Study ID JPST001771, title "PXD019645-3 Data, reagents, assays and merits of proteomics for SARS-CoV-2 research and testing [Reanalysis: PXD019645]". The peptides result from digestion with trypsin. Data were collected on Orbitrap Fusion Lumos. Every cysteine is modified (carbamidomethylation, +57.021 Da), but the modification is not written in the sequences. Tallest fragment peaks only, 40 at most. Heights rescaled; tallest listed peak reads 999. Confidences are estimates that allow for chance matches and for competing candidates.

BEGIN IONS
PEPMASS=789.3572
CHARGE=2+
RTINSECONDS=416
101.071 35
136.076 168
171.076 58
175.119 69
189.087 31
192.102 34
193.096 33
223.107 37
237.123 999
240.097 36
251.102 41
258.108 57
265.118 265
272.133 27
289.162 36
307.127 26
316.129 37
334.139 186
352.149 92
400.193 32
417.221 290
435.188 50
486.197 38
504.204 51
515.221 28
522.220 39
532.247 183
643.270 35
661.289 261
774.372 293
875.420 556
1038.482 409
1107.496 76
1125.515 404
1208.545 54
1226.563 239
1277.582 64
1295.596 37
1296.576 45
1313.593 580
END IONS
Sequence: TYSTSYTLEDQNR
Confidence in the match: confident
Modifications: none | Chemical formula: C66H100N18O27 | Precursor error: -0.4 ppm | Share of listed intensity explained: 93% | Residues the ladder does not order: T1-Y2
Fragment annotation: 175.12: y1; 289.16: y2; 417.22: y3; 532.25: y4; 661.29: y5; 774.37: y6; 875.42: y7; 1038.48: y8; 1125.52: y9; 1226.56: y10; 1313.59: y11; 265.12: b2; 352.15: b3; 272.13: y2-NH3; 400.19: y3-NH3; 515.22: y4-NH3; 1107.50: y9-H2O; 1208.55: y10-H2O; 1296.58: y11-NH3; 334.14: b3-H2O; 435.19: b4-H2O; 522.22: b5-H2O; 237.12: a2; 171.08: int(ST-H2O); 189.09: int(ST); 223.11: int(YS-CO); 251.10: int(YS); 101.07: Imm-Q; 136.08: Imm-Y